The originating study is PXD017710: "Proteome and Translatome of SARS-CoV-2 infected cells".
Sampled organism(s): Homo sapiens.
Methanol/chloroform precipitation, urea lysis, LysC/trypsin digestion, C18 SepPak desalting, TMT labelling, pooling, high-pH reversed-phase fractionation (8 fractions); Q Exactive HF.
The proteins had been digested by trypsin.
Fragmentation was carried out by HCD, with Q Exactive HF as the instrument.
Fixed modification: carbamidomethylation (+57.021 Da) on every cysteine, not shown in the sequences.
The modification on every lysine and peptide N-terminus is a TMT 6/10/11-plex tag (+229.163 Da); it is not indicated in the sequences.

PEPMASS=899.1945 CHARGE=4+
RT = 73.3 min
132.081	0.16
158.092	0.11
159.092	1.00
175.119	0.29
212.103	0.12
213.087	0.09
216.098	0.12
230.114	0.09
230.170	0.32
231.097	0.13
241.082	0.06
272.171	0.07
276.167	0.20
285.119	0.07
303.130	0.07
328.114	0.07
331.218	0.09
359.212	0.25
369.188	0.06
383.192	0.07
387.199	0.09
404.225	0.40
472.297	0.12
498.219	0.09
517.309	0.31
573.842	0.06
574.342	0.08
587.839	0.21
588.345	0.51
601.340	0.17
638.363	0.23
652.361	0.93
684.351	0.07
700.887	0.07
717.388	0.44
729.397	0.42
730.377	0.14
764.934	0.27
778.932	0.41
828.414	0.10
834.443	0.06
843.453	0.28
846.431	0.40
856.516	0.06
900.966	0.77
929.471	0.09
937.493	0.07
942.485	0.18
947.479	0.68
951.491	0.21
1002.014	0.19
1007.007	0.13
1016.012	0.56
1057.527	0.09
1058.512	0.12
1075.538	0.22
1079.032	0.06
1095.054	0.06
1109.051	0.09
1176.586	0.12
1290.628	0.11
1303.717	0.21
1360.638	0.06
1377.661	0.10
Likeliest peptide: EIEESKEPGVEDTEWSNTQTEEAIQTR - secure
Molecular formula: C146[13C]8H243N37[15N]2O59
Mass error: +1.9 ppm
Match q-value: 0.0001
Protein: Serine/threonine-protein kinase VRK1 (VRK1, Q99986)
Residues: 361-387
Organism: Homo sapiens
Residues whose order the peaks leave open: S5-K6
Explained peaks: 158.092 is y1-NH3+, 159.092 is imm W, 175.119 is y1+, 212.103 is int. TQ-H2O, 213.087 is int. TE-H2O, 216.098 is int. NT, 230.114 is int. TQ, 230.170 is intact tag, 231.097 is int. TE, 276.167 is y2+, 285.119 is int. SNT-H2O, 303.130 is int. SNT, 331.218 is a1+, 359.212 is b1+, 383.192 is int. EPGV, 387.199 is y3-NH3+, 404.225 is y3+, 472.297 is b2+, 498.219 is int. PGVED, 517.309 is y4+, 574.342 is int. ESK, 587.839 is b6++, 588.345 is y5+, 601.340 is b3+, 652.361 is b7++, 700.887 is b8++, 717.388 is y6+, 729.397 is b9++, 730.377 is b4+, 778.932 is b10++, 828.414 is y7-H2O+, 834.443 is b11-H2O++, 843.453 is b11++, 846.431 is y7+, 900.966 is b12++, 929.471 is y8-H2O+, 942.485 is b13-H2O++, 947.479 is y8+, 951.491 is b13++, 1007.007 is b14-H2O++, 1016.012 is b14++, 1057.527 is y9-H2O+, 1058.512 is y9-NH3+, 1075.538 is y9+, 1109.051 is b15++, 1176.586 is y10+, 1290.628 is y11+, 1303.717 is b7+, 1360.638 is y12-NH3+, 1377.661 is y12+